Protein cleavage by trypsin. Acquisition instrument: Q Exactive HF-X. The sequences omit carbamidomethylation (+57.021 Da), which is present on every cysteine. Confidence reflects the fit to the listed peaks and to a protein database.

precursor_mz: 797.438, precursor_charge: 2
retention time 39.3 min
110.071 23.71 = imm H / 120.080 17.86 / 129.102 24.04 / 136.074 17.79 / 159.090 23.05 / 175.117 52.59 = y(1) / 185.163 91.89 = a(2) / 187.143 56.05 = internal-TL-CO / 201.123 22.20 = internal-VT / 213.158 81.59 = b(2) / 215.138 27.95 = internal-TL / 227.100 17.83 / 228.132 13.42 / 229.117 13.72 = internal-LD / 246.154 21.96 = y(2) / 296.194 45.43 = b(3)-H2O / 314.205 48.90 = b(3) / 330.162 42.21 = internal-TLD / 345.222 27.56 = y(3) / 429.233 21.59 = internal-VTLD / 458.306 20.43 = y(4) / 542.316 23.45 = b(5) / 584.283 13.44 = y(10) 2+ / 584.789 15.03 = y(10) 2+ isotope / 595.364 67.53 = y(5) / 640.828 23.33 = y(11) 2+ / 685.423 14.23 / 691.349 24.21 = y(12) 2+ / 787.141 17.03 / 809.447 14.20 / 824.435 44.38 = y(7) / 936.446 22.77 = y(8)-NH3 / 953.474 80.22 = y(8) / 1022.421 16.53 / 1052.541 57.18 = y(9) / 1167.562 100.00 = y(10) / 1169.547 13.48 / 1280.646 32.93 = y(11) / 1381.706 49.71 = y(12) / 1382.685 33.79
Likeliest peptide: LVTLDVENDHIVAR
Certainty: almost certain
Other contenders: -
Mods: none | Chemical formula: C69H116N20O23 | Bonds covered: 11 of 13 | Order taken from the database: L1-V2, N8-D9